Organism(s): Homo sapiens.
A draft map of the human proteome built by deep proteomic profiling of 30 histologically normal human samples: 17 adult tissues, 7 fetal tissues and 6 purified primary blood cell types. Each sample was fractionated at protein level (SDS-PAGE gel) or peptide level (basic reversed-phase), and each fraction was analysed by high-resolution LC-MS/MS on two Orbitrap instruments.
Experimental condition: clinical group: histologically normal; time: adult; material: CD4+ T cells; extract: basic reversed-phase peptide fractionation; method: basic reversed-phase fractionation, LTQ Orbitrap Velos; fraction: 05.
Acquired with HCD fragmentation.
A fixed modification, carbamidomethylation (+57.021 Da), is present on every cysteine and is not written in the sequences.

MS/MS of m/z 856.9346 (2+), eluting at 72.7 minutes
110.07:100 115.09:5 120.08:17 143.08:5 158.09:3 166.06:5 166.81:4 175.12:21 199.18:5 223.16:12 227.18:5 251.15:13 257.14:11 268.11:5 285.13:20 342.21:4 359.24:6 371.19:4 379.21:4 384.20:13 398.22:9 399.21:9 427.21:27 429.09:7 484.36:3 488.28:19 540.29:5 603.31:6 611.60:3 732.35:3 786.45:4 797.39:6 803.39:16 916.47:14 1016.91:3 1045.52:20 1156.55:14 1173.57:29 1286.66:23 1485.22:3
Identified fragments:
m/z 175.12: y1 +R
m/z 359.24: y3 +LA
m/z 488.28: y4 +E
m/z 603.31: y5 +D
m/z 732.35: y6 +E
m/z 803.39: y7 +A
m/z 916.47: y8 +I
m/z 1045.52: y9 +E
m/z 1173.57: y10 +Q
m/z 1286.66: y11 +L
m/z 143.08: b1 +(+43.01)-V
m/z 427.21: b3 +FH
m/z 540.29: b4 +L
m/z 797.39: b6 +QE
m/z 158.09: y1-NH3
m/z 342.21: y3-NH3
m/z 1156.55: y10-NH3
m/z 115.09: a1
m/z 399.21: a3
m/z 223.16: internal HL-CO
m/z 251.15: internal HL
m/z 257.14: internal FH-CO
m/z 285.13: internal FH
m/z 371.19: internal LQE
m/z 379.21: internal HLQ
m/z 398.22: internal FHL
m/z 110.07: imm. H
m/z 120.08: imm. F
Possible identities:
1. (+43.01)-VFHLQEIAEDELAR | 99%
Modified residues: carbamylation on the N-terminus
Chemical formula: C75H117N21O25
Calculated monoisotopic mass: 1711.8529 Da
Precursor error: +1.0 ppm
Protein's organism: Homo sapiens
Residues the ladder does not order: F2-H3, L12-A13